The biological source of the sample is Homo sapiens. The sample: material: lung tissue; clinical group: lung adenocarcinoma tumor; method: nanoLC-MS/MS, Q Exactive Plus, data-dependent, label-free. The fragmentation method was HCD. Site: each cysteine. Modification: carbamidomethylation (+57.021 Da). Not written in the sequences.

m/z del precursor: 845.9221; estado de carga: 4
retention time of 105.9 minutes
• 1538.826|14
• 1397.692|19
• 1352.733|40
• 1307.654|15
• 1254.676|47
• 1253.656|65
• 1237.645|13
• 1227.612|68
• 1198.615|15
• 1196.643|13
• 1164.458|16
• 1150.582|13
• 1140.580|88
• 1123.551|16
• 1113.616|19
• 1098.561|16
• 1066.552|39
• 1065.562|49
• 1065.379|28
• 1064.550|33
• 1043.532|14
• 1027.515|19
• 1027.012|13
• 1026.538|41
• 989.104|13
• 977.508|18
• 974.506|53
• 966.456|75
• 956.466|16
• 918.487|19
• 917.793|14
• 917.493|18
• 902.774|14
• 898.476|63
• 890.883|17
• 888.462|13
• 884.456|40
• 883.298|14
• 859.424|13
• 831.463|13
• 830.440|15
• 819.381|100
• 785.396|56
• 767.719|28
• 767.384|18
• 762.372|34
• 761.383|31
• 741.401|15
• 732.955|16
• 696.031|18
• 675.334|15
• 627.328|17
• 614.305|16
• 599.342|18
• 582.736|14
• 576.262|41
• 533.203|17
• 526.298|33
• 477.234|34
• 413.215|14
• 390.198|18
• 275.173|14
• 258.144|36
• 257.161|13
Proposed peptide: KHPEAKRM[Oxidation]PCAEDYLSVVLNQLCVLHEK
Match probability: 0.90
PTMs: oxidation on M8; Theoretical neutral mass: 3379.6839 Da; Bond coverage: 10 of 27; Protein's organism: Homo sapiens; Precursor neutral mass: 3379.659 Da; Order not shown by the fragments: K1-C10, A11-L15, S16-V17, C23-V24, H26-K28
Peaks accounted for: y2-H2O = 258.144, y3 = 413.215, y4 = 526.298, y10²⁺ = 627.328, y6-H2O = 767.384, y6 = 785.396, y7 = 898.476, b8-NH3 = 977.508, y8 = 1026.538, y18²⁺ = 1065.562, y9-NH3 = 1123.551, y9 = 1140.580, y10 = 1253.656, y11 = 1352.733, y13 = 1538.826